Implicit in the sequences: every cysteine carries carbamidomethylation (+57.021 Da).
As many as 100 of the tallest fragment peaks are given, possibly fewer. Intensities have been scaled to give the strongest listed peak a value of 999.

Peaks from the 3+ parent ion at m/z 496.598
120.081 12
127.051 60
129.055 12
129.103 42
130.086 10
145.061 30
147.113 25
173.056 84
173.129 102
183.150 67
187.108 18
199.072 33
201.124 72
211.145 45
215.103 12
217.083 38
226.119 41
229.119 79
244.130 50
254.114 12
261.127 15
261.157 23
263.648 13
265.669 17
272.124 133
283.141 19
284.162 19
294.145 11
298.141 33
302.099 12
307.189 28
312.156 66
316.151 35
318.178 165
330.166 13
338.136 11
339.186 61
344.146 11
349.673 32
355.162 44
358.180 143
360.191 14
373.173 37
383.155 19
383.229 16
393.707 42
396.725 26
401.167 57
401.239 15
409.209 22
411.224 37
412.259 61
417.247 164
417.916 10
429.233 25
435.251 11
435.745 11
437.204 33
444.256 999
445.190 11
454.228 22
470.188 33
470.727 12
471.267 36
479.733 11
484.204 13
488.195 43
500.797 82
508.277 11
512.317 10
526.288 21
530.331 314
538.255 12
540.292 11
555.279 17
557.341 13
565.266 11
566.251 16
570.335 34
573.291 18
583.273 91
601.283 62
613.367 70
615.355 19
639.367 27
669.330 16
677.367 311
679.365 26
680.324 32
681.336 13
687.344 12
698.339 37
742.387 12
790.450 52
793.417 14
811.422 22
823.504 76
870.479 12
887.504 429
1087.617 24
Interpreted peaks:
mz,ion
129.103,y1-H2O
130.086,y1-NH3
145.061,a2
147.113,y1
173.056,b2
173.129,int(SI-CO)
183.150,int(IP-CO)
187.108,int(DV-CO)
199.072,int(ES-H2O)
201.124,int(SI)
211.145,int(IP)
215.103,int(DV)
217.083,int(ES)
229.119,int(VE)
244.130,a3
254.114,b3-H2O
261.127,int(IM[+15.9949])
261.157,y2
265.669,y5 2+
272.124,b3
298.141,int(VES-H2O)
307.189,y6-CH4SO 2+
312.156,int(ESI-H2O)
316.151,int(VES)
318.178,y3
330.166,int(ESI)
339.186,y6 2+
344.146,int(DVE)
358.180,int(PIM[+15.9949])
373.173,a4
383.155,b4-H2O
401.167,b4
412.259,y8-CH4SO 2+
417.247,y4
429.233,int(VESI)
435.745,y8-NH3 2+
444.256,y8 2+
470.188,b5-H2O
471.267,int(IPIM[+15.9949])
488.195,b5
500.797,y9 2+
530.331,y5
570.335,int(PIM[+15.9949]LV)
573.291,a6
583.273,b6-H2O
601.283,b6
613.367,y6-CH4SO
677.367,y6
680.324,b7-H2O
698.339,b7
790.450,y7
793.417,b8-H2O
811.422,b8
823.504,y8-CH4SO
870.479,y8-NH3
887.504,y8
1087.617,y10
Putative IDs: {"GDVESIPIM[+15.9949]LVGNK": 0.99}
Modifications: oxidation on M9 | Molecular formula: C64H110N16O22S | Monoisotopic mass: 1486.7701 Da | Explained intensity: 85% | Backbone bonds with an ion: 12 of 13 | Protein match: GTP-binding protein Di-Ras2 (DIRAS2, Q96HU8) | Protein's organism: Homo sapiens | Precursor neutral mass: 1486.772 Da | Residues whose order the peaks leave open: G1-D2

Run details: Organism(s): Homo sapiens. Cleaved with trypsin. MS2 fragmentation method: HCD.